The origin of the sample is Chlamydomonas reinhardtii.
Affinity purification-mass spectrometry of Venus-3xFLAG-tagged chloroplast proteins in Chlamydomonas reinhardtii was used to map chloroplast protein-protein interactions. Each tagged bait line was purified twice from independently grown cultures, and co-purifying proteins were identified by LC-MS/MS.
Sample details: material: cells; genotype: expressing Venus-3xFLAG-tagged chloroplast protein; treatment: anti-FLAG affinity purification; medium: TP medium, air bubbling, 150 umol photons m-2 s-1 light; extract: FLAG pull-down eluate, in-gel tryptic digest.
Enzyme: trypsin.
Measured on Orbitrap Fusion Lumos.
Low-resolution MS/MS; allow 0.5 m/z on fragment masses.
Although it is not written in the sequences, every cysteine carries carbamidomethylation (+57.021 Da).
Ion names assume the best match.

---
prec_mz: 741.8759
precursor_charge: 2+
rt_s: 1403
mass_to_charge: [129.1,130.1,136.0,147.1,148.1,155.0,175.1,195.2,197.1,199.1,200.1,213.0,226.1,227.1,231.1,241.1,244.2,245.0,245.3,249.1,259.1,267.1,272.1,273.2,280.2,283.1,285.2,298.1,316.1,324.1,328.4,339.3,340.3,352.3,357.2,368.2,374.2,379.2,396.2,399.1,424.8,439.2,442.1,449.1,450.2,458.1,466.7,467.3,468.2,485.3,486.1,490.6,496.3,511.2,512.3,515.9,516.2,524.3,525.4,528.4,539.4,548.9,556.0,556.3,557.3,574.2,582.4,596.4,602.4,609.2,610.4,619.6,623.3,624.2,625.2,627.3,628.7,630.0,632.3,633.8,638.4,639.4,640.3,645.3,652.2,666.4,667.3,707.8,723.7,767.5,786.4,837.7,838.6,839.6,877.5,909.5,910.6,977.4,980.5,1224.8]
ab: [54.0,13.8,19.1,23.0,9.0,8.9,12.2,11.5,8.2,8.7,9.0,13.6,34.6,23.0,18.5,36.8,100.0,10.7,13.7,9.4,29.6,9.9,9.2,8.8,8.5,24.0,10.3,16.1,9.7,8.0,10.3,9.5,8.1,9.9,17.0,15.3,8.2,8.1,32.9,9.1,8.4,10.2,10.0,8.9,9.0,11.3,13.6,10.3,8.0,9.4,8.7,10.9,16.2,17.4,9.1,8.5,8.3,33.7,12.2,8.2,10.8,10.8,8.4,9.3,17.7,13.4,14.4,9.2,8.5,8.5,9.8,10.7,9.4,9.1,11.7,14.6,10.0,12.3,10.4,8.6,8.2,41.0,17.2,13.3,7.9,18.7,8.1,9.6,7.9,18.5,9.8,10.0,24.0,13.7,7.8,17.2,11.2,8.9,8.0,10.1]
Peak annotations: {"y1 +K": 147.1, "y2 +P": 244.2, "y3 +L": 357.2, "y4 +Q": 485.3, "y5 +P": 582.4, "y6 +G": 639.4, "y7 +K": 767.5, "y8 +A": 838.6, "y9 +A": 909.5, "y12 +EDA": 1224.8, "b2 +EE": 259.1, "b5 +EDA": 574.2, "b6 +A": 645.3, "y1-H2O": 129.1, "y2-H2O": 226.1, "y3-H2O": 339.3, "y4-H2O": 467.3, "b2-H2O": 241.1, "b10-H2O": 980.5, "a2": 231.1, "y6 isotope": 640.3, "y8 isotope": 839.6, "y9 isotope": 910.6}
Sequences that fit:
  EEEDAAAKGPQLPK - 99%
Mods: none; Chemical formula: C63H103N17O24; Precursor error: +0.7 ppm; Backbone bonds with an ion: 10 of 13; Protein: Uncharacterized protein (CHLRE_03g167400v5, A0A2K3DWT8); Location: 255-268; Protein's organism: Chlamydomonas reinhardtii; Observed mass: 1481.737 Da; Peptide ends: one end was not made by the enzyme; Order taken from the database: E3-A5